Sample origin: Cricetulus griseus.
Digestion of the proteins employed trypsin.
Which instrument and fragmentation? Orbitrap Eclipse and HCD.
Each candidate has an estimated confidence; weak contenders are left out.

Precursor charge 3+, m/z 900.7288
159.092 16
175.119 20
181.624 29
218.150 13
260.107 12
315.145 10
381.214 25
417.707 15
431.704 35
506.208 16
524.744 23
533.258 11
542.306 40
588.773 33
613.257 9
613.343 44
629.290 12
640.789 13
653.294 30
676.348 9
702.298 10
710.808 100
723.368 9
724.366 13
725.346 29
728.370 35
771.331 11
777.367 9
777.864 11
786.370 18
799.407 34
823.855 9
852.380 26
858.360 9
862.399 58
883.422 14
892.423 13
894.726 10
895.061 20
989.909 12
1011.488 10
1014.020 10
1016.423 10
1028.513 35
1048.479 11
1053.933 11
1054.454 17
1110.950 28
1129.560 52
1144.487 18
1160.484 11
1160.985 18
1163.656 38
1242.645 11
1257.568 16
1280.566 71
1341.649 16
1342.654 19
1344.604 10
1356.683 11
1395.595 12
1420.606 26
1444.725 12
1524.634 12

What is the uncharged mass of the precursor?
2699.165 Da, which is the difference m/z − 1.00728 multiplied by 3.

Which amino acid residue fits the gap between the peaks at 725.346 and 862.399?
The gap is 137.053, which matches histidine (H), residue mass 137.059.

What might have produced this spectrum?
(-17.03)-QRQPTMHWQEDPESEDENVYAK (confident)

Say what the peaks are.
  710.808 b11++
  1280.566 y11
  862.399 b7
  431.704 b7++
  588.773 b9++
  653.294 b10++
  725.346 b6
  1110.950 b18++
  1420.606 b11
  381.214 y3
  524.744 b8++
  895.061 p-H2O+++ isotope
  1144.487 y19-NH3++
  1160.985 b19++ isotope
  159.092 immonium W
  218.150 y2
  640.789 y11++
  1524.634 y13
  1395.595 y12
  1048.479 b8
  1053.933 b17++
  1160.484 b19++
  702.298 b11-NH3++
  894.726 p-H2O+++
  315.145 int WQ
  858.360 b14-H2O++
  823.855 b13++
  723.368 y6